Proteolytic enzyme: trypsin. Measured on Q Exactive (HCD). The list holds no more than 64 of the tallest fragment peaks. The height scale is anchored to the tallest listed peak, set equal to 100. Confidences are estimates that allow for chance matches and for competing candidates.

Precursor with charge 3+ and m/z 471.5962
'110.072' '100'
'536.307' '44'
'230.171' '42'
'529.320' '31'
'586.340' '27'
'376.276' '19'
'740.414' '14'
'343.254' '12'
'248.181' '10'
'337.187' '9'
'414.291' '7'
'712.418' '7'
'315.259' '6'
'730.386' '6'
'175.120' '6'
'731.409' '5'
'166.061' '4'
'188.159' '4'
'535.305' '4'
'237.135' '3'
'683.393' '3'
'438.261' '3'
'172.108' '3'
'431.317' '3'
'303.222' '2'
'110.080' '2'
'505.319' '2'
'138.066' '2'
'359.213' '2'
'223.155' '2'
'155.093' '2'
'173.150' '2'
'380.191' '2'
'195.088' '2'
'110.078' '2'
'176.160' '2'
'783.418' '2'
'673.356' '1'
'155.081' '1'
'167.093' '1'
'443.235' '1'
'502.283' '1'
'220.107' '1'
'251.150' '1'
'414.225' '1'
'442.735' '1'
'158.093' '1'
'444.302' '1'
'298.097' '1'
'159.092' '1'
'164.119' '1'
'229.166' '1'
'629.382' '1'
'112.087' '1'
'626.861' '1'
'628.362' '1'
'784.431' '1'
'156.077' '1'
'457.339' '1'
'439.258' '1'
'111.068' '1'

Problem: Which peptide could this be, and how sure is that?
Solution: (+229.16)-LADGPGHC(+57.02)K(+229.16)
Confidence: 99%
Competing matches: -

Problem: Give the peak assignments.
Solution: H immonium 110.072, int GP 155.081, int GH-CO 167.093, int GH 195.088, intact tag 230.171, int HC(+57.02) 298.097, a1 315.259, y3(2+) 337.187, b1 343.254, y1 376.276, y5(2+) 414.225, b2 414.291, y6(2+) 442.735, y6(2+) iso1 443.235, b3 529.320, y2 536.307, b4 586.340, b5 683.393, a6 712.418, y4 730.386, b6 740.414

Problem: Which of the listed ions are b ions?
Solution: b1, b2, b3, b4, b5 and b6.

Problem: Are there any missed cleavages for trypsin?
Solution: Count: 0.